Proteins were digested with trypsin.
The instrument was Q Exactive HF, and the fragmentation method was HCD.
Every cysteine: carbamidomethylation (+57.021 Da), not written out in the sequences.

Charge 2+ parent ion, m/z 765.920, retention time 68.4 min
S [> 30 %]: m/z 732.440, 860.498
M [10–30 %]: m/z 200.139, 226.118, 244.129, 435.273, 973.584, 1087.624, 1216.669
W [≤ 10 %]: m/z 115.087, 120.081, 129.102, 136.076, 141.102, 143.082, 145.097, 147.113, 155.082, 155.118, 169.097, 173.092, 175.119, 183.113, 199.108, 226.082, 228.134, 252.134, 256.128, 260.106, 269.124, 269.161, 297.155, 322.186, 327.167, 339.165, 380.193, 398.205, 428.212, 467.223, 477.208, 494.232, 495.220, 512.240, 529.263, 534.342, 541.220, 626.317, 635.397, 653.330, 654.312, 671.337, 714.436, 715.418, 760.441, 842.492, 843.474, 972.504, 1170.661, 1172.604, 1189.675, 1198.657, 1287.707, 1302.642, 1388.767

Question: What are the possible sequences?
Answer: AATAT[Formyl]NLQPTVLFR
Reliability: 0.90
Alternative assignments: none close

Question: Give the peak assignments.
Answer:
a2 115.087
imm(F) 120.081
b2 143.082
AT-CO internal 145.097
AT-H2O internal 155.082
AT internal 173.092
y1 175.119
PT internal 199.108
NL-CO internal 200.139
b3-H2O 226.118
NL internal 228.134
b3 244.129
b4-H2O 297.155
y2 322.186
QPT internal 327.167
AT[Formyl]NL internal 428.212
y3 435.273
y4 534.342
b6-NH3 541.220
b7-H2O 653.330
b7-NH3 654.312
b7 671.337
y6-H2O 714.436
y6-NH3 715.418
y6 732.440
y7-H2O 842.492
y7-NH3 843.474
y7 860.498
y8 973.584
y9 1087.624
y10-H2O 1198.657
y10 1216.669
y11 1287.707
y12 1388.767

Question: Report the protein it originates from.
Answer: Putative immunoreactive 43 kDa antigen PG32 (PBR_2501, D8DZE1), residues 266 to 279.